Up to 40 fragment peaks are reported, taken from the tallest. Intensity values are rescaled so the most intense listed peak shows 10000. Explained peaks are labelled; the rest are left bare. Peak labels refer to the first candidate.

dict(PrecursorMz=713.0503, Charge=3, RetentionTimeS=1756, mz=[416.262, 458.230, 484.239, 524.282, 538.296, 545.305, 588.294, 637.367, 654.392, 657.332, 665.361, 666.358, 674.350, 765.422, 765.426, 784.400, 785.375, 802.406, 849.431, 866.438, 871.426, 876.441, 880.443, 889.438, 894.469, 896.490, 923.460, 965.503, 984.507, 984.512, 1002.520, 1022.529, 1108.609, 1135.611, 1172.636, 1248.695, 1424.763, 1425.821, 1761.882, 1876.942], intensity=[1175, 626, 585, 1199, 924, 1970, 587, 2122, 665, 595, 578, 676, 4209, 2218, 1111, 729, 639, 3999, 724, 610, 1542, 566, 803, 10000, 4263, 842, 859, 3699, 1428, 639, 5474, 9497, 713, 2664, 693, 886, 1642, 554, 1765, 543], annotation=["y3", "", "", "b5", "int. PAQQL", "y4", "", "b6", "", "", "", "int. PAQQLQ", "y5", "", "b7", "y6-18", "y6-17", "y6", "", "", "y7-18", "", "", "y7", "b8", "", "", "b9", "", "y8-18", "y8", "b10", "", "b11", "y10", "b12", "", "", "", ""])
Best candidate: VPAQQLQEAGILSQEELQR - 99%
PTMs: none
Monoisotopic mass: 2136.1175 Da
Precursor mass error: +5.4 ppm
Explained intensity: 77%
Bond coverage: 12 of 18
Measured neutral mass: 2136.129 Da
Residues the ladder does not order: V1-Q5, L17-R19

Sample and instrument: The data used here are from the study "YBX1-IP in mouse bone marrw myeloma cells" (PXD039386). The sample derives from Mus musculus. Cell lysis, YBX1 immunoprecipitation, SDS-PAGE, in-gel reduction (DTT), alkylation (iodoacetamide) and trypsin digestion, peptide extraction with acetonitrile/formic acid; LC-MS/MS on Q Exactive HF. The sample: material: bone marrow myeloma cells; treatment: immunoprecipitation with anti-YBX1 antibody; extract: YBX1 immunoprecipitate, in-gel trypsin digest. For digestion, trypsin was used. Instrument: Q Exactive HF, CID.